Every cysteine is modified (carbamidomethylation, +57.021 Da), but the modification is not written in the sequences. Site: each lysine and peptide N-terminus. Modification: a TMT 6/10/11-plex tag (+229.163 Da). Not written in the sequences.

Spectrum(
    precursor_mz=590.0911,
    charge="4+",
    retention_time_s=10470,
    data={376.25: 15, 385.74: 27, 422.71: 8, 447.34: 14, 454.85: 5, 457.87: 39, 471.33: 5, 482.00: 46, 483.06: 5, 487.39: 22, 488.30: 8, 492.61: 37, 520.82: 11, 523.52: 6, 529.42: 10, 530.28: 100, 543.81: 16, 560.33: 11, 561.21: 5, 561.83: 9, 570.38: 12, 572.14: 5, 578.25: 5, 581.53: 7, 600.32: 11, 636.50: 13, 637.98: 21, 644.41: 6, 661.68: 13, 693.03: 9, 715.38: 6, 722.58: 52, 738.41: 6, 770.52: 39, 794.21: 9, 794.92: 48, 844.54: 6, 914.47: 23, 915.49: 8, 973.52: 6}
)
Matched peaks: 376.25 y1, 457.87 y5 2+, 487.39 b7 2+ or a3, 523.52 y2, 543.81 b8 2+, 572.14 y10 3+, 636.50 y6 2+, 644.41 b4, 693.03 y7 2+, 715.38 b5, 722.58 b9 2+, 914.47 y5, 915.49 y5 isotope, 973.52 b7
Peptide: LTAEAEELKPFFM[Oxidation]K (99%)
PTMs: oxidation on M13
Molecular formula: C101[13C]12H180N19[15N]3O29S
Error: +1.4 ppm
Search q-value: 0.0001
Protein: Sterol O-acyltransferase 1 (SOAT1, P35610)
Organism: Homo sapiens
Observed mass: 2356.335 Da
Residues the ladder does not order: L1-E4, P10-F12

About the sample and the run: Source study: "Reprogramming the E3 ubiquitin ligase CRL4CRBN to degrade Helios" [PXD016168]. The sample originates from Homo sapiens. Conditions of this sample: run type: fraction series; strain: Jurkat; material: cells; health: T-cell acute lymphoblastic leukemia cell line; time: 4 hours; tmt channels: vehicle (DMSO) x3, ALV1 1 µM, ALV2 1 µM; fraction: 6. Digestion enzyme: trypsin. Spectra from Orbitrap Fusion Lumos, fragmentation method CID. MS2 resolution: low (0.5 m/z tolerance).